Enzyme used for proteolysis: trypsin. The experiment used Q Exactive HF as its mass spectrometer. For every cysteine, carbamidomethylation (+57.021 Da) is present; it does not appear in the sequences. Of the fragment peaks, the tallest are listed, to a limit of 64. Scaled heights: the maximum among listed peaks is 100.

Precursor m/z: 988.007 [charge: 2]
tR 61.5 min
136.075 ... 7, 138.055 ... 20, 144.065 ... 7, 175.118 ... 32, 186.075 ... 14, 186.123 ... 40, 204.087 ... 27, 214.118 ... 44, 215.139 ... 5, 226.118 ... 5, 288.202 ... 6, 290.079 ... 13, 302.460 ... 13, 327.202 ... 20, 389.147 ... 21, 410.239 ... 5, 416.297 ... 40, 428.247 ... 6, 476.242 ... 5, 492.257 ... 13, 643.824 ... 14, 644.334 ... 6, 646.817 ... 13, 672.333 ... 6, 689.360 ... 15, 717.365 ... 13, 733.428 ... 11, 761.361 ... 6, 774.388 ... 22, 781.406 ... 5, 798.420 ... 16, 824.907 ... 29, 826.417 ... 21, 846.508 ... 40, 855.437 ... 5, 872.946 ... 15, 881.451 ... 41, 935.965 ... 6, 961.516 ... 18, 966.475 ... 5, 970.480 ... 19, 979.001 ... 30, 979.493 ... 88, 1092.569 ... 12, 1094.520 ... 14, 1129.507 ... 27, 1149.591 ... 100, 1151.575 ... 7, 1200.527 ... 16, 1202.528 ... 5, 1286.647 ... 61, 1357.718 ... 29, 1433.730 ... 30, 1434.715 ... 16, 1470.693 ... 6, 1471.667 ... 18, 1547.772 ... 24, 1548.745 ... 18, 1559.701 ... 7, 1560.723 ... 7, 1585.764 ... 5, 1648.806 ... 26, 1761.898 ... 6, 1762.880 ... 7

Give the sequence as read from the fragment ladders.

The precursor ion (m/z 988.007, charge 2+) has a neutral mass of 1973.999 Da.

In the y series, reading runs from the C-terminus and begins at water plus a proton (19.018):
y1 175.118: +156.100 = R
y2 288.202: +113.084 = L/I
y3 416.297: +128.095 = K
y(n) 733.428: +317.131 = a gap (could be M + W, in either order)
y(n) 846.508: +113.080 = L/I
y(n) 961.516: +115.008 = D
y(n) 1092.569: +131.053 = M
y(n) 1149.591: +57.022 = G
y(n) 1286.647: +137.056 = H
y(n) 1433.730: +147.083 = F
y(n) 1547.772: +114.042 = N
y(n) 1648.806: +101.034 = T
y(n) 1761.898: +113.092 = L/I
Step from the last y ion to MH+: 213.11 = a gap (could be G + R, or N + V, in either order)

We read the b series from the N-terminus, starting from a proton (1.007):
b2 214.118: +213.111 = a gap (could be G + R, or N + V, in either order)
b3 327.202: +113.084 = L/I
b4 428.247: +101.045 = T
b6 689.360: +261.113 = a gap (could be F + N, in either order)
b7 826.417: +137.057 = H
b(n) 1129.507: +303.090 = an open gap
b(n) 1559.701: +430.194 = an open gap
Taking water and the last b ion from MH+ leaves 397.30 = an open gap

What the steps support is (213.111 Da)LTNFHGMDL(317.131 Da)KLR; they leave the rest open. Mass does not tell L from I, so L stands for either.

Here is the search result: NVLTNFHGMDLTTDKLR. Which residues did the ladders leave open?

NV accounts for the 213.111 gap (calc. 213.111).
TTD accounts for the 317.131 gap (calc. 317.122).
Calculated mass 1973.999 Da; observed 1973.999 Da.

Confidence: 99%
Ion assignments: y1+ at 175.118; a2+ at 186.123; b2+ at 214.118; internal LT at 215.139; y2+ at 288.202; b3+ at 327.202; b4-H2O+ at 410.239; y3+ at 416.297; b4+ at 428.247; y11++ at 643.824; b6+ at 689.360; y12++ at 717.365; y6+ at 733.428; y13++ at 774.388; a7+ at 798.420; y14++ at 824.907; b7+ at 826.417; y7+ at 846.508; y15-NH3++ at 872.946; y15++ at 881.451; y8+ at 961.516; precursor-H2O++ at 979.001; precursor-NH3++ at 979.493; y9+ at 1092.569; b10+ at 1129.507; y10+ at 1149.591; y11+ at 1286.647; y12+ at 1433.730; y13+ at 1547.772; b14+ at 1559.701; y14+ at 1648.806; y15+ at 1761.898